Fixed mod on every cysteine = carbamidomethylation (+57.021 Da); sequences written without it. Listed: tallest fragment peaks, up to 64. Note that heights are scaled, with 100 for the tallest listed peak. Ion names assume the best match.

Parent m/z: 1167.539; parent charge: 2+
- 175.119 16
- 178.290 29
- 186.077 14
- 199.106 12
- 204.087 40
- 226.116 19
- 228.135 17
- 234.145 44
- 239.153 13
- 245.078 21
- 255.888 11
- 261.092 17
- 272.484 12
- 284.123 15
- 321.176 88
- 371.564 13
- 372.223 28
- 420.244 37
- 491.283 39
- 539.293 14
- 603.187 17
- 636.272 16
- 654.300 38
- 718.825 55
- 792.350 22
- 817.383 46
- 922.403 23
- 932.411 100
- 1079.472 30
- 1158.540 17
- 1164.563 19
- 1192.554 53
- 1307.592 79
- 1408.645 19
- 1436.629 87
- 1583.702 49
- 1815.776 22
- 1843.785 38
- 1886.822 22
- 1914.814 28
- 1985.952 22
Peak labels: 234.145 -> y2; 321.176 -> y3; 420.244 -> y4; 491.283 -> y5; 539.293 -> b5; 817.383 -> b7; 932.411 -> b8; 1079.472 -> b9; 1192.554 -> b10; 1307.592 -> b11; 654.300 -> b11^2; 1436.629 -> b12; 718.825 -> b12^2; 1583.702 -> b13; 792.350 -> b13^2; 1843.785 -> b15; 922.403 -> b15^2; 1914.814 -> b16; 239.153 -> b2-NH3; 1164.563 -> a10; 1408.645 -> a12; 1886.822 -> a16; 1158.540 -> parent-H2O^2; 245.078 -> internal DE; 261.092 -> internal ME; 284.123 -> internal GPE
Leading candidate: VRGPEYDDFLDEFMEAVSSK (99%)
Modifications: none | Calculated mass: 2333.0522 Da | Intensity explained: 78% | Backbone bonds with an ion: 12 of 19 | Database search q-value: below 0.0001 | Protein match: Malic enzyme (ME1, A0A6J2DUZ4)

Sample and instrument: Sample species: Zalophus californianus. Sample conditions: material: cerebrospinal fluid; setting: stranded animals in rehabilitation, collected post-mortem. The peptides come from proteins digested with trypsin. Measurements were performed with Orbitrap Fusion Lumos as the instrument.